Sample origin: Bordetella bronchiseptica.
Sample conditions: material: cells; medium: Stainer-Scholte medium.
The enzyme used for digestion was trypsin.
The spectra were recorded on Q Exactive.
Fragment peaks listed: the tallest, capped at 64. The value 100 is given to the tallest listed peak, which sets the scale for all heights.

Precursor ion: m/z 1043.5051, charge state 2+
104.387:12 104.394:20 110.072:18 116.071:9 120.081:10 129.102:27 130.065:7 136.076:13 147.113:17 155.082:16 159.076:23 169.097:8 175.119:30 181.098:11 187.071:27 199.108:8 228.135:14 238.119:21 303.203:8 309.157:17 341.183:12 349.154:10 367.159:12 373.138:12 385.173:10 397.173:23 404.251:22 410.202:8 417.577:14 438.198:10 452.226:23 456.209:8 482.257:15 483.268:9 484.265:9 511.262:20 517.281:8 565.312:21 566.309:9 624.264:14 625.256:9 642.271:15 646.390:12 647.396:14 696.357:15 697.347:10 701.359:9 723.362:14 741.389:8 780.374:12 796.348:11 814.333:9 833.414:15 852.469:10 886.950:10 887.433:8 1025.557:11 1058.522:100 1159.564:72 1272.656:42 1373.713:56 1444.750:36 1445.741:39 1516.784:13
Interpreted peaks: 175.119 [y1]; 452.226 [y3]; 565.312 [y4]; 696.357 [y5]; 833.414 [y6]; 1058.522 [y8]; 1159.564 [y9]; 1272.656 [y10]; 1373.713 [y11]; 1444.750 [y12]; 187.071 [b2]; 373.138 [b4]; 642.271 [b7]; 624.264 [b7-H2O]; 796.348 [b9-H2O]; 159.076 [a2]; 155.082 [GP internal]; 181.098 [PT-H2O internal]; 199.108 [PT internal]; 341.183 [PTAA internal]; 385.173 [EGPT internal]; 110.072 [Imm-H]; 136.076 [Imm-Y]; 1445.741 [y12 M+1]
First choice: DAEGPTAATITPQHMLYNR (secure)
Molecular formula: C89H140N26O30S
Monoisotopic mass: 2084.9949 Da
Mass error: +0.3 ppm
Explained intensity: 56%
Protein match: Dihydroorotase (pyrC_1, A0ABR4RA42)
Measured neutral mass: 2084.996 Da
Stretches of unproven order: D1-A2, E3-G4, P5-A7, P12-Q13, Y17-N18